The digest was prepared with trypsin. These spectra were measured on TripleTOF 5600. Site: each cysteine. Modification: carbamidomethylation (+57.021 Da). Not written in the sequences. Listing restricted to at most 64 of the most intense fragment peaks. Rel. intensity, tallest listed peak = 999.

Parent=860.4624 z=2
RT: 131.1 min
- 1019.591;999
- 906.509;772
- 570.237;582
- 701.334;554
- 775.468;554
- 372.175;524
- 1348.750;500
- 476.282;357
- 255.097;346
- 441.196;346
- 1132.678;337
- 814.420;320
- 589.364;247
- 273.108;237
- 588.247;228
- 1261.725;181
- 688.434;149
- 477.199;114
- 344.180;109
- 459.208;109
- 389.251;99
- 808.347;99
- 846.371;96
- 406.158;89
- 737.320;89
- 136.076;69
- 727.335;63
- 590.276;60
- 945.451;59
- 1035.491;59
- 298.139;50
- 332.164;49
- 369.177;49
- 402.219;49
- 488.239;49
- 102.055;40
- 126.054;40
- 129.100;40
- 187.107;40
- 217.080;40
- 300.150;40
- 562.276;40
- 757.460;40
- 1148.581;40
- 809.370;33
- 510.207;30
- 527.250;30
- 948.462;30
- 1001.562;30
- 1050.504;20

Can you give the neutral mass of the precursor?
Using (m/z − 1.00728) × 2, the mass is 1718.910 Da.

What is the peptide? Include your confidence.
[Acetyl]-TEVSEILMSVLSTIR
Posterior probability: 99%

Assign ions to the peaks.
102.055 (imm E), 187.107 (int. VS), 217.080 (int. SE), 255.097 (b2-H2O), 273.108 (b2), 332.164 (int. LMS), 344.180 (a3), 372.175 (b3), 389.251 (y3), 441.196 (b4-H2O), 459.208 (b4), 476.282 (y4), 570.237 (b5-H2O), 588.247 (b5), 589.364 (y5), 688.434 (y6), 701.334 (b6), 757.460 (y7-H2O), 775.468 (y7), 814.420 (b7), 906.509 (y8), 945.451 (b8), 1019.591 (y9), 1132.678 (y10), 1261.725 (y11), 1348.750 (y12)

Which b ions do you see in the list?
b2, b3, b4, b5, b6, b7 and b8.